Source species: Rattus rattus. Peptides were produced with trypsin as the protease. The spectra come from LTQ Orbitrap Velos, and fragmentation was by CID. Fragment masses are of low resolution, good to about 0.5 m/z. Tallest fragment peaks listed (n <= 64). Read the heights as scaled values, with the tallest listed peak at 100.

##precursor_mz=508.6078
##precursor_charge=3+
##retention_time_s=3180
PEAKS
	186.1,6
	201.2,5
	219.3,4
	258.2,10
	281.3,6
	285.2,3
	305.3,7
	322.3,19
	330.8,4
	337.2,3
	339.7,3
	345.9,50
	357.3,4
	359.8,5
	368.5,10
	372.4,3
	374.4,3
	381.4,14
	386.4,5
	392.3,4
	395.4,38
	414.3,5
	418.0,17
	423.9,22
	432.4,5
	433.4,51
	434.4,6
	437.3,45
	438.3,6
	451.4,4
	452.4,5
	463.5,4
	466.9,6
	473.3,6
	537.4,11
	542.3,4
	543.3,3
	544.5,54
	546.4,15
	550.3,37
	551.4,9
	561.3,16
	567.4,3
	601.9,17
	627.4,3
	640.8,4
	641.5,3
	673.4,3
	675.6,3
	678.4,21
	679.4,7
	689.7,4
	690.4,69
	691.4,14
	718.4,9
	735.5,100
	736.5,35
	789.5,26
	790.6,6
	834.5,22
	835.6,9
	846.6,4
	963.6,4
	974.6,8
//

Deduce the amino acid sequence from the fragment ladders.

In neutral form, the 3+ precursor at m/z 508.6078 has a mass of 1522.802 Da.

The y ladder begins at 19.018 (water plus a proton) and is read from the C-terminus:
y2 322.3: +303.3 = a gap that may be F + R, or M(+15.99) + R (this step gives no order)
y3 437.3: +115.0 = D
y4 550.3: +113.0 = L/I
y5 678.4: +128.1 = Q
y6 735.5: +57.1 = G
y7 834.5: +99.0 = V
y8 963.6: +129.1 = E
Interval from the last y ion to the full peptide (MH+): 560.2 = maybe Q + Q, after taking off the terminal +304.21

We read the b series from the N-terminus, starting from a proton (1.007):
b1 433.4: +432.4 = Q with the terminal +304.21
b2 561.3: +127.9 = Q
b3 690.4: +129.1 = E
b4 789.5: +99.1 = V
b5 846.6: +57.1 = G
b6 974.6: +128.0 = Q

These steps get as far as [+304.2054]-QQEVGQLD<gap 303.3>, leaving the gaps open. Leu and Ile weigh the same, so both are written L.

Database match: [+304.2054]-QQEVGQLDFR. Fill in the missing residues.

Gap 303.3 -> FR (303.170)
Its calculated mass is 1522.805 Da, and the precursor gives 1522.802.

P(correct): 99%
Identified fragments:
219.3  y3++
322.3  y2
339.7  y5++
345.9  b3++
368.5  y6++
395.4  b4++
418.0  y7++
423.9  b5++
433.4  b1
434.4  b1 isotope
437.3  y3
438.3  y3 isotope
537.4  y9-H2O++
544.5  b7++
546.4  y9++
550.3  y4
551.4  y4 isotope
561.3  b2
601.9  b8++
673.4  b3-NH3
678.4  y5
679.4  y5 isotope
690.4  b3
691.4  b3 isotope
718.4  y6-NH3
735.5  y6
736.5  y6 isotope
789.5  b4
790.6  b4 isotope
834.5  y7
835.6  y7 isotope
846.6  b5
963.6  y8
974.6  b6